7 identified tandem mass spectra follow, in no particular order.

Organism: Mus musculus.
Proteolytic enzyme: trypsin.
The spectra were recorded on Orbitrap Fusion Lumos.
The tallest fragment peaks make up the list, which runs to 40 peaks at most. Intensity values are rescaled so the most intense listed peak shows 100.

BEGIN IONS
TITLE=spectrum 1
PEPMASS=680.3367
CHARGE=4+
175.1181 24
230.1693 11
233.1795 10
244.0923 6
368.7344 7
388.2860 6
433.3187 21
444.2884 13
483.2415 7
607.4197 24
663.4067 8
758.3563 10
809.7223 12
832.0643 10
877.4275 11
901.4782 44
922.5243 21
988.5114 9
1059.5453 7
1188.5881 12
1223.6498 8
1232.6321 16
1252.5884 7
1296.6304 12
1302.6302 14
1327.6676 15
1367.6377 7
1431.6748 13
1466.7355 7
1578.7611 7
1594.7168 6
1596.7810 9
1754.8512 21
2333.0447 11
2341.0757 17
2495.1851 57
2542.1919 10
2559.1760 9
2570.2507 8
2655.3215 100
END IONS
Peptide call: [+304.2071]-RM[+15.9949]QNDSAENETAEGEEK[+304.2071]R - probable
Modifications: a TMTpro tag on the N-terminus, oxidation on M2 and a TMTpro tag on K17
Chemical formula: C96[13C]14H182N30[15N]4O43S
Calculated monoisotopic mass: 2717.3172 Da
Species: Mus musculus
Peak assignments: y1 175.1181, y2 607.4197, y3²⁺ 368.7344, y5 922.5243, y8 1223.6498, y10 1466.7355, y13²⁺ 877.4275, b5²⁺ 483.2415, b8 1252.5884, y11-NH3 1578.7611, b5-CH4SO 901.4782, b6-CH4SO 988.5114, b7-CH4SO 1059.5453, b8-CH4SO 1188.5881, b9-CH4SO 1302.6302, b10-CH4SO 1431.6748, a1 433.3187

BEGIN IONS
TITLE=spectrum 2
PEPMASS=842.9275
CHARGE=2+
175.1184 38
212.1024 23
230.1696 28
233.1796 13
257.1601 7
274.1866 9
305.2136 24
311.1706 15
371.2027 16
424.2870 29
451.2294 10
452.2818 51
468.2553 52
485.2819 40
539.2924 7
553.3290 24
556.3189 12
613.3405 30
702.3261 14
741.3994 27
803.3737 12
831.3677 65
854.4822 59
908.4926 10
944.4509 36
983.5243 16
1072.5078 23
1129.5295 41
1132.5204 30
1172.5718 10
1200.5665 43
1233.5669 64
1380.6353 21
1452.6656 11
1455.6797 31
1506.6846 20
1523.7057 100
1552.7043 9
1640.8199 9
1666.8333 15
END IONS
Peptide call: [+304.2071]-FTC[+45.9877]EIQGAPNVR - probable
Species: Mus musculus
Peak assignments: y1 175.1184, y2 274.1866, y4 485.2819, y5 556.3189, y6 613.3405, y7 741.3994, y7²⁺ 371.2027, y8 854.4822, y9 983.5243, y10 1132.5204, y11 1233.5669, b1 452.2818, b2 553.3290, b3 702.3261, b4 831.3677, b5 944.4509, b6 1072.5078, b7 1129.5295, b8 1200.5665, y2-NH3 257.1601, y4-NH3 468.2553, y5-NH3 539.2924, a1 424.2870, a4 803.3737, a8 1172.5718, internal-PN 212.1024, internal-PNV 311.1706, tag ion 305.2136

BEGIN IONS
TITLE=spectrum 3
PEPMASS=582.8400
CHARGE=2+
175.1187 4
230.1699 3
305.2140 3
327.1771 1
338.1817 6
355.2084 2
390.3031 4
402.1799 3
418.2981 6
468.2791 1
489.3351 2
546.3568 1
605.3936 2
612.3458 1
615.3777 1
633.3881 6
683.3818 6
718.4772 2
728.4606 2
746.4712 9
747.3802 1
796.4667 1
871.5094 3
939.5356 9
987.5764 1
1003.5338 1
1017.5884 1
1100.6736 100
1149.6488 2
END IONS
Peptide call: [+304.2071]-IAGSLPM[+15.9949]R - confident
Modifications: a TMTpro tag on the N-terminus and oxidation on M7
Chemical formula: C44[13C]7H90N12[15N]2O14S
Calculated monoisotopic mass: 1163.6657 Da
Species: Mus musculus
Peak assignments: y1 175.1187, y7 747.3802, b1 418.2981, b2 489.3351, b3 546.3568, b4 633.3881, b5 746.4712, y3-CH4SO 355.2084, y3-NH3 402.1799, y6-CH4SO 612.3458, y7-CH4SO 683.3818, b4-H2O 615.3777, b5-H2O 728.4606, a1 390.3031, a4 605.3936, a5 718.4772, tag ion 305.2140

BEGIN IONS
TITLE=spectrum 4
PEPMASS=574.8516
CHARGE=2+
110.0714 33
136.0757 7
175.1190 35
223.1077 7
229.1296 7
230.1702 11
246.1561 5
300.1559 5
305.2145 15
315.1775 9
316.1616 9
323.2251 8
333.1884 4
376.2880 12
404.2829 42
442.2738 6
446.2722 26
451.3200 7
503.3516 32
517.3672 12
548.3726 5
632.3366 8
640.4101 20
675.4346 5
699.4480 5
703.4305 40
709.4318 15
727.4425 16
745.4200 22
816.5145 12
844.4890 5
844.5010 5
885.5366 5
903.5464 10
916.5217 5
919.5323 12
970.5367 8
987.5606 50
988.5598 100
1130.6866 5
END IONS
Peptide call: [+304.2071]-VLGELSAR - confident
Modifications: a TMTpro tag on the N-terminus
Chemical formula: C44[13C]7H90N12[15N]2O15
Calculated monoisotopic mass: 1147.6886 Da
Species: Mus musculus
Peak assignments: y1 175.1190, y2 246.1561, y3 333.1884, y4 446.2722, y6 632.3366, y7 745.4200, b1 404.2829, b2 517.3672, b4 703.4305, b5 816.5145, b6 903.5464, y2-NH3 229.1296, y3-H2O 315.1775, y3-NH3 316.1616, b6-H2O 885.5366, a1 376.2880, a4 675.4346, internal-LGE 300.1559, tag ion 305.2145

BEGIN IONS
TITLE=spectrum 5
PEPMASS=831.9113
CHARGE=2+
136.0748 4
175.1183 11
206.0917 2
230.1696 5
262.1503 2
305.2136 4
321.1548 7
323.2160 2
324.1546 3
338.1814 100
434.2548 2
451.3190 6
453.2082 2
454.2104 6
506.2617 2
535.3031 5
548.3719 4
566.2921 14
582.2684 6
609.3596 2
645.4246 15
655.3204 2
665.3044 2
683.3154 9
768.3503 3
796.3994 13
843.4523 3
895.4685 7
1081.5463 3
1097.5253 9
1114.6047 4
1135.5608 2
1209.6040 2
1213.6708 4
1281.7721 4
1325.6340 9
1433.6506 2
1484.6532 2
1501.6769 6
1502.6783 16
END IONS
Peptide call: [+304.2071]-C[+45.9877]QTLVSDIDYR - probable
Species: Mus musculus
Peak assignments: y1 175.1183, y2 338.1814, y3 453.2082, y4 566.2921, y6 768.3503, y9 1081.5463, y10 1209.6040, b1 454.2104, b2 582.2684, b3 683.3154, b4 796.3994, b5 895.4685, b7 1097.5253, b9 1325.6340, y2-NH3 321.1548, b3-H2O 665.3044, a3 655.3204, imm. Y 136.0748, tag ion 305.2136

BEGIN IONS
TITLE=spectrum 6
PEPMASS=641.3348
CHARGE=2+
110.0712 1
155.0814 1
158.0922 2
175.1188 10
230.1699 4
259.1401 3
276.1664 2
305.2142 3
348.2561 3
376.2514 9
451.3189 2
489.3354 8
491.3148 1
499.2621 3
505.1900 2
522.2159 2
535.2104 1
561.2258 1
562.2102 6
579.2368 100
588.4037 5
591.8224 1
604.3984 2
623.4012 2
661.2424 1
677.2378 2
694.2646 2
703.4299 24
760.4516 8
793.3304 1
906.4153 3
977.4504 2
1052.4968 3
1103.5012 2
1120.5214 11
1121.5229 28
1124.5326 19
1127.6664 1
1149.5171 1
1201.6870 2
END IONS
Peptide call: [+304.2071]-ALVDGPC[+45.9877]TR - probable
Peak assignments: y1 175.1188, y2 276.1664, y4 522.2159, y5 579.2368, y6 694.2646, y7 793.3304, y8 906.4153, b1 376.2514, b2 489.3354, b3 588.4037, b4 703.4299, b5 760.4516, y1-NH3 158.0922, y2-NH3 259.1401, y4-NH3 505.1900, y5-H2O 561.2258, y5-NH3 562.2102, y6-NH3 677.2378, a1 348.2561, internal-GP 155.0814, tag ion 305.2142

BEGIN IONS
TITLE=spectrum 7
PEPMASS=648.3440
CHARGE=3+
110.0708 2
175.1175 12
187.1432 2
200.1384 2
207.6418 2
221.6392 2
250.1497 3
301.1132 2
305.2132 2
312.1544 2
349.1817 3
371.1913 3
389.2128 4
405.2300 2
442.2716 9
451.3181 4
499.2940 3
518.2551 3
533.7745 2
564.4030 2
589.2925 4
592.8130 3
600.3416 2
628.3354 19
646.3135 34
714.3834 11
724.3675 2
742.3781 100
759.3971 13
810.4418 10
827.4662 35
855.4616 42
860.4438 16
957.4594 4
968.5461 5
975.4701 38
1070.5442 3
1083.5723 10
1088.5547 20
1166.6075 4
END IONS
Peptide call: [+304.2071]-HGENIIDTLGAEVDR - confident
Modifications: a TMTpro tag on the N-terminus
Chemical formula: C76[13C]7H136N22[15N]2O29
Calculated monoisotopic mass: 1942.0081 Da
Species: Mus musculus
Peak assignments: y1 175.1175, y3 389.2128, y4 518.2551, y5 589.2925, y6 646.3135, y7 759.3971, y8 860.4438, y9 975.4701, y10 1088.5547, b1 442.2716, b1²⁺ 221.6392, b2 499.2940, b2²⁺ 250.1497, b3 628.3354, b4 742.3781, b5 855.4616, b6 968.5461, b7 1083.5723, b8²⁺ 592.8130, y9-H2O 957.4594, y10-H2O 1070.5442, b4-H2O 724.3675, b7-NH3²⁺ 533.7745, b8-H2O 1166.6075, a3 600.3416, a4 714.3834, a5 827.4662, internal-GEN 301.1132, internal-LGAE 371.1913, imm. H 110.0708, tag ion 305.2132